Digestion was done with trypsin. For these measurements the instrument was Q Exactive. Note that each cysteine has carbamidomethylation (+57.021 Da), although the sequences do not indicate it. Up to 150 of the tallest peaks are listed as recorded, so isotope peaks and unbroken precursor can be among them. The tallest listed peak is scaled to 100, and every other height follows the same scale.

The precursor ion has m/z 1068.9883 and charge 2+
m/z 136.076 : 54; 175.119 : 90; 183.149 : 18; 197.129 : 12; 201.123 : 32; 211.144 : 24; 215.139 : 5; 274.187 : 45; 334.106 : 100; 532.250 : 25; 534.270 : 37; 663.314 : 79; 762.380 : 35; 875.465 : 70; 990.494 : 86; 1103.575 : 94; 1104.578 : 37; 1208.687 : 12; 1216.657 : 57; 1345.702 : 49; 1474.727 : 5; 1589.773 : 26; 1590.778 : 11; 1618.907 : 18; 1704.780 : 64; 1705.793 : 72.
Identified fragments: y1 +R (175.119); y2 +V (274.187); y4 +ME (534.270); y5 +E (663.314); y6 +V (762.380); y7 +L (875.465); y8 +D (990.494); y9 +L (1103.575); y10 +L (1216.657); y11 +E (1345.702); y13 +DE (1589.773); b3 +ADM(+15.99) (334.106); y9 isotope (1104.578); y13 isotope (1590.778)
Peptide call: ADM(+15.99)VDDEELLDLVEMEVR, 99%
Molecular formula: C88H145N21O36S2
Explained intensity: 71%
Cleavages seen: 12 of 17
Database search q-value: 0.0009
Observed mass: 2135.962 Da
Order not shown by the fragments: A1-M3, V4-D5, D6-E7, M15-E16